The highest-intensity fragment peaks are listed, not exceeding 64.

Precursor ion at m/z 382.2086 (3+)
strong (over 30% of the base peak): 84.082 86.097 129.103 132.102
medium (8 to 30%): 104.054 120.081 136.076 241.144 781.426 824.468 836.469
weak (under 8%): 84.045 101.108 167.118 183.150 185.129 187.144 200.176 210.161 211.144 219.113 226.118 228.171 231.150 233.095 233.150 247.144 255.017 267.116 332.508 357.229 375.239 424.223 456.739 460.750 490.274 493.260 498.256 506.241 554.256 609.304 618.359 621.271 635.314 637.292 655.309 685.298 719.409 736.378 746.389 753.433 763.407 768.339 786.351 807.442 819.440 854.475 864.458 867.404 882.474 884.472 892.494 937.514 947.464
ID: KVFDKYMTI
Estimated confidence: 0.99
Modified residues: none; Theoretical neutral mass: 1143.5998 Da; Precursor mass error: +3.6 ppm; Explained intensity: 58%; Backbone bonds with an ion: 6 of 8; From protein: Annexin A5 (ANXA5, P08758)
Identified fragments: 132.10 is y(1) +I, 233.15 is y(2) +T, 228.17 is b(2) +KV, 375.24 is b(3) +F, 618.36 is b(5) +DK, 781.43 is b(6) +Y, 456.74 is b(7)^2 +M, 210.16 is b(2)-H2O, 211.14 is b(2)-NH3, 357.23 is b(3)-H2O, 763.41 is b(6)-H2O, 498.26 is b(8)-H2O^2, 101.11 is a(1), 200.18 is a(2), 753.43 is a(6), 233.10 is internal MT, 247.14 is internal VF, 84.08 is imm(K-NH3), 86.10 is imm(L/I), 104.05 is imm(M), 120.08 is imm(F), 136.08 is imm(Y)

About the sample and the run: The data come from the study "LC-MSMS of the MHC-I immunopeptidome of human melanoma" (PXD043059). The sample comes from Homo sapiens. Sample conditions: extract: MHC class I immunoprecipitated peptides. No protease was added before measurement. The peptides were measured on orbitrap.